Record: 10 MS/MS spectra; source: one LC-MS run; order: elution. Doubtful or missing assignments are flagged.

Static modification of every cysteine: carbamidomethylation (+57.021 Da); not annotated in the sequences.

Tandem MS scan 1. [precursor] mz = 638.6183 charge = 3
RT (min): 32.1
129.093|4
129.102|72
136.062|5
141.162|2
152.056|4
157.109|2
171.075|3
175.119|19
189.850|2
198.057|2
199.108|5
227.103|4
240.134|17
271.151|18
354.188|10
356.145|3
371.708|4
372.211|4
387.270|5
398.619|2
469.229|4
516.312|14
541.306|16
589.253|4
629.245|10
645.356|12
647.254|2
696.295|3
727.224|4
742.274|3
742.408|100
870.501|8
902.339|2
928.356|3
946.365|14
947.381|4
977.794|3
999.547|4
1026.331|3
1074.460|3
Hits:
1. RNT(ph)CN(deam)STEKPEELVR - 90%
Formula: C73H125N24O32PS; Monoisotopic mass: 1912.8350 Da
Identified fragments:
129.093|4 unknown
129.102|72 unknown
136.062|5 unknown
141.162|2 unknown
152.056|4 unknown
157.109|2 y1-H2O
171.075|3 unknown
175.119|19 y1
189.850|2 unknown
198.057|2 unknown
199.108|5 int PE-CO
227.103|4 int PE
240.134|17 unknown
271.151|18 b2
354.188|10 b3-H3PO4
356.145|3 int PEE
371.708|4 y6++
372.211|4 unknown
387.270|5 y3
398.619|2 unknown
469.229|4 int PEEL
516.312|14 y4
541.306|16 unknown
589.253|4 unknown
629.245|10 b5-H3PO4
645.356|12 y5
647.254|2 unknown
696.295|3 unknown
727.224|4 b5
742.274|3 unknown
742.408|100 y6
870.501|8 y7
902.339|2 unknown
928.356|3 unknown
946.365|14 b8-H3PO4
947.381|4 unknown
977.794|3 unknown
999.547|4 y8
1026.331|3 b8-H2O
1074.460|3 b9-H3PO4

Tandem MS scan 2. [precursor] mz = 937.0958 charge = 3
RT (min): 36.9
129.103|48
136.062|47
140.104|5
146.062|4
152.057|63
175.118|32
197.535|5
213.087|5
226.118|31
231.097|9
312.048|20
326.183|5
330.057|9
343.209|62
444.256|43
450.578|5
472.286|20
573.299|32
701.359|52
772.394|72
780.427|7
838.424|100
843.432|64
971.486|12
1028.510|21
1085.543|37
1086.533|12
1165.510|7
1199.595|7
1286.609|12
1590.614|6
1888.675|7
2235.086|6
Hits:
1. DKKPS(ph)LEGVEETESNGGQAAQETPAR selected as M+1 - 80%
2. DKKPSLEGVEET(ph)ESNGGQAAQETPAR selected as M+1 - 10%
Identified fragments (first sequence):
129.103|48 unknown
136.062|47 unknown
140.104|5 unknown
146.062|4 unknown
152.057|63 unknown
175.118|32 y1
197.535|5 unknown
213.087|5 int ET-H2O
226.118|31 b2-H2O
231.097|9 int ET
312.048|20 unknown
326.183|5 y3-NH3
330.057|9 unknown
343.209|62 y3
444.256|43 y4
450.578|5 unknown
472.286|20 unknown
573.299|32 y5
701.359|52 y6
772.394|72 y7
780.427|7 b7-H3PO4
838.424|100 unknown
843.432|64 y8
971.486|12 y9
1028.510|21 y10
1085.543|37 y11
1086.533|12 unknown
1165.510|7 unknown
1199.595|7 unknown
1286.609|12 y13
1590.614|6 unknown
1888.675|7 unknown
2235.086|6 unknown

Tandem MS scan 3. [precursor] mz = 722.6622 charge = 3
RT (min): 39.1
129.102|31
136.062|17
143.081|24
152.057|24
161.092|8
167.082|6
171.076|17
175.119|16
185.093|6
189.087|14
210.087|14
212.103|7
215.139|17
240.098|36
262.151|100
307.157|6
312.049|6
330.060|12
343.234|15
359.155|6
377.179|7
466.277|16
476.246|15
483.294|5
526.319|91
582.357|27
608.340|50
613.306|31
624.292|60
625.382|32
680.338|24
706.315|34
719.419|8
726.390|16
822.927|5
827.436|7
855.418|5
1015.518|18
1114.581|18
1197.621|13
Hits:
1. STST(ph)PNVHM(ox)VSTTLHVDSR selected as M+1 - 50%
2. STS(ph)TPNVHM(ox)VSTTLHVDSR selected as M+1 - 35%
3. S(ph)TSTPNVHM(ox)VSTTLHVDSR selected as M+1 - 5%
Identified fragments (first sequence):
129.102|31 unknown
136.062|17 unknown
143.081|24 unknown
152.057|24 unknown
161.092|8 a2
167.082|6 unknown
171.076|17 b2-H2O
175.119|16 y1
185.093|6 unknown
189.087|14 b2
210.087|14 unknown
212.103|7 unknown
215.139|17 unknown
240.098|36 unknown
262.151|100 y2
307.157|6 y5++
312.049|6 unknown
330.060|12 unknown
343.234|15 unknown
359.155|6 b4-H3PO4
377.179|7 y3
466.277|16 unknown
476.246|15 y4
483.294|5 unknown
526.319|91 unknown
582.357|27 unknown
608.340|50 unknown
613.306|31 y5
624.292|60 unknown
625.382|32 unknown
680.338|24 unknown
706.315|34 unknown
719.419|8 unknown
726.390|16 y6
822.927|5 unknown
827.436|7 y7
855.418|5 unknown
1015.518|18 y9
1114.581|18 y10
1197.621|13 y11-CH4SO

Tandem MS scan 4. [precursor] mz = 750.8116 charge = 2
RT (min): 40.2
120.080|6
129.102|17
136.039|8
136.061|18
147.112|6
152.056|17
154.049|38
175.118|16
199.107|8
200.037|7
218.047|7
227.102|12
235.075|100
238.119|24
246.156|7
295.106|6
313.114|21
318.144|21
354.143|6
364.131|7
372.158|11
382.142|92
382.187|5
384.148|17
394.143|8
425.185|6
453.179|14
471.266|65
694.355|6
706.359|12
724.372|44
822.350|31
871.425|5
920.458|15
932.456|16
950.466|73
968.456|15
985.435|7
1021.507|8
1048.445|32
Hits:
1. SM(ox)FAPEPSS(ph)PGAAR - 80%
2. SM(ox)FAPEPS(ph)SPGAAR - 15%
Identified fragments (first sequence):
120.080|6 Imm-F
129.102|17 unknown
136.039|8 unknown
136.061|18 unknown
147.112|6 unknown
152.056|17 unknown
154.049|38 unknown
175.118|16 y1
199.107|8 int PE-CO
200.037|7 unknown
218.047|7 unknown
227.102|12 int PE
235.075|100 b2
238.119|24 unknown
246.156|7 y2
295.106|6 unknown
313.114|21 unknown
318.144|21 b3-CH4SO
354.143|6 a3
364.131|7 b3-H2O
372.158|11 unknown
382.142|92 b3
382.187|5 unknown
384.148|17 unknown
394.143|8 unknown
425.185|6 a4
453.179|14 b4
471.266|65 y5
694.355|6 unknown
706.359|12 unknown
724.372|44 y8-H3PO4
822.350|31 y8
871.425|5 unknown
920.458|15 unknown
932.456|16 unknown
950.466|73 y10-H3PO4
968.456|15 unknown
985.435|7 unknown
1021.507|8 y11-H3PO4
1048.445|32 y10

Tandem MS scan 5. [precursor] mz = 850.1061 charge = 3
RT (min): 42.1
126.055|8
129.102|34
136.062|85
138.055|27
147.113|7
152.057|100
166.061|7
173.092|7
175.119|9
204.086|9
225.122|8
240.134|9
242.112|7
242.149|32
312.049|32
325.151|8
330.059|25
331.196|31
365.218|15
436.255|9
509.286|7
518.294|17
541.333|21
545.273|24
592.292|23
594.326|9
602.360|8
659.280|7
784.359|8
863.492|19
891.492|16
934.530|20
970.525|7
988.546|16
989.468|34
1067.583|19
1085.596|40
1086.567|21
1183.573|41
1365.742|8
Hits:
1. LQEKPPAVATSTAAPPPPSS(ph)PLPSK - 70%
2. LQEKPPAVATSTAAPPPPS(ph)SPLPSK - 15%
Identified fragments (first sequence):
126.055|8 unknown
129.102|34 y1-H2O
136.062|85 unknown
138.055|27 unknown
147.113|7 y1
152.057|100 unknown
166.061|7 unknown
173.092|7 int AT
175.119|9 unknown
204.086|9 unknown
225.122|8 b2-NH3
240.134|9 int AAP
242.112|7 unknown
242.149|32 b2
312.049|32 unknown
325.151|8 unknown
330.059|25 unknown
331.196|31 y3
365.218|15 int PPAV
436.255|9 int PPAVA
509.286|7 b10-H2O++
518.294|17 b10++
541.333|21 y5
545.273|24 unknown
592.292|23 y11++
594.326|9 unknown
602.360|8 unknown
659.280|7 int PPSS(ph)PL
784.359|8 unknown
863.492|19 b8
891.492|16 y9-H3PO4
934.530|20 b9
970.525|7 unknown
988.546|16 y10-H3PO4
989.468|34 y9
1067.583|19 unknown
1085.596|40 y11-H3PO4
1086.567|21 unknown
1183.573|41 y11
1365.742|8 b14

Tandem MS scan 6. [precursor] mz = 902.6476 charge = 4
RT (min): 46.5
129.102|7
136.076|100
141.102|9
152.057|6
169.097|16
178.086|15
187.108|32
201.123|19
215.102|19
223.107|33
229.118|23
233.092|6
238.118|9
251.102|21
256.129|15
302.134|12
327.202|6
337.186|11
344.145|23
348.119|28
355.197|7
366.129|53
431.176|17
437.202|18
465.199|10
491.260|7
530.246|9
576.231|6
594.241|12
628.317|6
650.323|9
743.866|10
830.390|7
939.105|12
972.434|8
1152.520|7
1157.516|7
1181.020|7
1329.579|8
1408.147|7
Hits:
1. YSDVEVPASVTGHSFASDGDSGTCSPLRHS(ph)FQK selected as M+2 - 65%
2. YSDVEVPASVTGHSFASDGDSGTCS(ph)PLRHSFQK selected as M+2 - 15%
Identified fragments (first sequence):
129.102|7 y1-H2O
136.076|100 Imm-Y
141.102|9 int PA-CO
152.057|6 unknown
169.097|16 int PA
178.086|15 unknown
187.108|32 int SV
201.123|19 int VT
215.102|19 int DV
223.107|33 a2
229.118|23 int VE
233.092|6 b2-H2O
238.118|9 int PAS-H2O
251.102|21 b2
256.129|15 int PAS
302.134|12 int SDV
327.202|6 unknown
337.186|11 unknown
344.145|23 int DVE
348.119|28 b3-H2O
355.197|7 int VPAS
366.129|53 b3
431.176|17 int SDVE
437.202|18 a4
465.199|10 b4
491.260|7 y4-H3PO4
530.246|9 unknown
576.231|6 b5-H2O
594.241|12 b5
628.317|6 y5-H3PO4
650.323|9 unknown
743.866|10 y13-H3PO4++
830.390|7 unknown
939.105|12 unknown
972.434|8 unknown
1152.520|7 unknown
1157.516|7 unknown
1181.020|7 unknown
1329.579|8 y24++
1408.147|7 y27-H3PO4++

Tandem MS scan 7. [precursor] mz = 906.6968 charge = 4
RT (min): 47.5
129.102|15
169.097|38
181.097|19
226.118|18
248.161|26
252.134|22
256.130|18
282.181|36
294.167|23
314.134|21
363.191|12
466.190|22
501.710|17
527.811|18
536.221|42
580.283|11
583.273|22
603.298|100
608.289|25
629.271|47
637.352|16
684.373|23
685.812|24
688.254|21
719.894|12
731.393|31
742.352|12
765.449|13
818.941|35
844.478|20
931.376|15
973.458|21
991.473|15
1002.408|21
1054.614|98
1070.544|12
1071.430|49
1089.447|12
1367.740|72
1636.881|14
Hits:
1. RHS(ph)GTSPQASPALLTEEGSPTAPTDPILKPEETK selected as M+1 - 50%
2. RHSGTS(ph)PQASPALLTEEGSPTAPTDPILKPEETK selected as M+1 - 45%
Identified fragments (first sequence):
129.102|15 y1-H2O
169.097|38 int PA
181.097|19 unknown
226.118|18 int PQ
248.161|26 y2
252.134|22 unknown
256.130|18 int ASP
282.181|36 int PAL
294.167|23 b2
314.134|21 int PTD
363.191|12 b3-H3PO4
466.190|22 b8++
501.710|17 b9++
527.811|18 y9++
536.221|42 b10-H2O++
580.283|11 b12-H3PO4++
583.273|22 int PTAPTD
603.298|100 y5
608.289|25 b6-H3PO4
629.271|47 b12++
637.352|16 int PTDPIL
684.373|23 y12++
685.812|24 b13++
688.254|21 b6-H2O
719.894|12 y13++
731.393|31 y6
742.352|12 b14++
765.449|13 unknown
818.941|35 y15++
844.478|20 y7
931.376|15 b8
973.458|21 unknown
991.473|15 b10-H3PO4
1002.408|21 b9
1054.614|98 y9
1070.544|12 y20++
1071.430|49 b10-H2O
1089.447|12 b10
1367.740|72 y12
1636.881|14 y15

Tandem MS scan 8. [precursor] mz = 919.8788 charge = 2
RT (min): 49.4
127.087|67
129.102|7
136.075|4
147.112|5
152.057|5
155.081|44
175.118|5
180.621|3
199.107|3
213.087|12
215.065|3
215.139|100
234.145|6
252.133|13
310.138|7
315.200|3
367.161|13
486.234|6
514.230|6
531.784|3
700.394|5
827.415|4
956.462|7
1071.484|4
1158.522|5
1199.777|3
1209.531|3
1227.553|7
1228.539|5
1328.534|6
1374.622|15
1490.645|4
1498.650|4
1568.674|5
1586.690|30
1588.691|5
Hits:
1. GPPDFS(ph)SDEEREPTPV - 98%
Formula: C75H112N19O33P; Monoisotopic mass: 1837.7408 Da; Cleavage: one end was not made by the enzyme
Identified fragments:
127.087|67 a2
129.102|7 unknown
136.075|4 unknown
147.112|5 unknown
152.057|5 unknown
155.081|44 b2
175.118|5 unknown
180.621|3 unknown
199.107|3 int PT
213.087|12 int PD
215.065|3 unknown
215.139|100 y2
234.145|6 unknown
252.133|13 b3
310.138|7 int PPD
315.200|3 unknown
367.161|13 b4
486.234|6 a5
514.230|6 b5
531.784|3 unknown
700.394|5 unknown
827.415|4 y7
956.462|7 y8
1071.484|4 y9
1158.522|5 y10
1199.777|3 unknown
1209.531|3 unknown
1227.553|7 y11-H3PO4
1228.539|5 unknown
1328.534|6 b12-H3PO4
1374.622|15 y12-H3PO4
1490.645|4 unknown
1498.650|4 unknown
1568.674|5 unknown
1586.690|30 y14-H3PO4
1588.691|5 unknown

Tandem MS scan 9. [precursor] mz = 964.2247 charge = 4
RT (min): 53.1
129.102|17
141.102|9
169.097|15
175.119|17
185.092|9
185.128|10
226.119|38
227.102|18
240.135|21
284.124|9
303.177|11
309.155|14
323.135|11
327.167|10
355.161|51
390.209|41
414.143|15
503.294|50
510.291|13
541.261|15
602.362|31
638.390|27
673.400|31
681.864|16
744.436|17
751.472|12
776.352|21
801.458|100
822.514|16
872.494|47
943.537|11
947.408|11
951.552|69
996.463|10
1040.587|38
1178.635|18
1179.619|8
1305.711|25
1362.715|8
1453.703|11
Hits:
1. ALEKPVLAEPQEPAASVDTAGPEPSCS(ph)PAAGAAVLSQR selected as M+2 - 70%
2. ALEKPVLAEPQEPAASVDTAGPEPS(ph)CSPAAGAAVLSQR selected as M+2 - 15%
Identified fragments (first sequence):
129.102|17 unknown
141.102|9 int PA-CO
169.097|15 int PA
175.119|17 y1
185.092|9 int PS
185.128|10 b2
226.119|38 int PQ
227.102|18 int EP
240.135|21 int PAA
284.124|9 int GPE
303.177|11 y2
309.155|14 unknown
323.135|11 unknown
327.167|10 int PAAS
355.161|51 int EPQ
390.209|41 y3
414.143|15 unknown
503.294|50 y4
510.291|13 int PVLAE
541.261|15 int PAASVD
602.362|31 y5
638.390|27 b6
673.400|31 y6
681.864|16 unknown
744.436|17 y7
751.472|12 b7
776.352|21 y15++
801.458|100 y8
822.514|16 b8
872.494|47 y9
943.537|11 y10
947.408|11 unknown
951.552|69 b9
996.463|10 unknown
1040.587|38 y11
1178.635|18 unknown
1179.619|8 unknown
1305.711|25 b12
1362.715|8 unknown
1453.703|11 unknown

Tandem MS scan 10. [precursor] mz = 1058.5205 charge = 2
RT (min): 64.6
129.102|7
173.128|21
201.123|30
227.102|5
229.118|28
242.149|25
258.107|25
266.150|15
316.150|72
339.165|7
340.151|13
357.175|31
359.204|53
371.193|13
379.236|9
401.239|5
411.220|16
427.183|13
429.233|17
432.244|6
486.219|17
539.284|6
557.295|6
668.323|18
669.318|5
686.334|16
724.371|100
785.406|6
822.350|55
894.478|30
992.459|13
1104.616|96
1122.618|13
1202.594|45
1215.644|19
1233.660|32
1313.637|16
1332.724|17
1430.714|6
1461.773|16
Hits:
1. SLDLQEVEPLGLPQAS(ph)PSR - 99%
Formula: C88H147N24O34P; Monoisotopic mass: 2115.0249 Da; Cleavage: one end was not made by the enzyme
Identified fragments:
129.102|7 unknown
173.128|21 a2
201.123|30 b2
227.102|5 int EP
229.118|28 int LD
242.149|25 int LQ
258.107|25 int QE
266.150|15 unknown
316.150|72 b3
339.165|7 unknown
340.151|13 unknown
357.175|31 int DLQ
359.204|53 y3
371.193|13 int LQE
379.236|9 unknown
401.239|5 a4
411.220|16 b4-H2O
427.183|13 unknown
429.233|17 b4
432.244|6 unknown
486.219|17 int DLQE
539.284|6 b5-H2O
557.295|6 b5
668.323|18 b6-H2O
669.318|5 unknown
686.334|16 b6
724.371|100 y7-H3PO4
785.406|6 b7
822.350|55 y7
894.478|30 y9-H3PO4
992.459|13 y9
1104.616|96 y11-H3PO4
1122.618|13 unknown
1202.594|45 y11
1215.644|19 unknown
1233.660|32 y12-H3PO4
1313.637|16 y12-H2O
1332.724|17 y13-H3PO4
1430.714|6 y13
1461.773|16 y14-H3PO4

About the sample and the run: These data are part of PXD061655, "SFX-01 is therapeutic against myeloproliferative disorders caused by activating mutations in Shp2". This one is from Mus musculus. CD11b+ bone marrow cells lysed in 8 M urea with phosphatase inhibitors; 110 µg protein trypsin-digested; desalting and TiO2 phosphopeptide enrichment on AssayMAP Bravo; nanoLC (60 min gradient) on Q Exactive Plus, data-dependent top15. Enzyme: trypsin.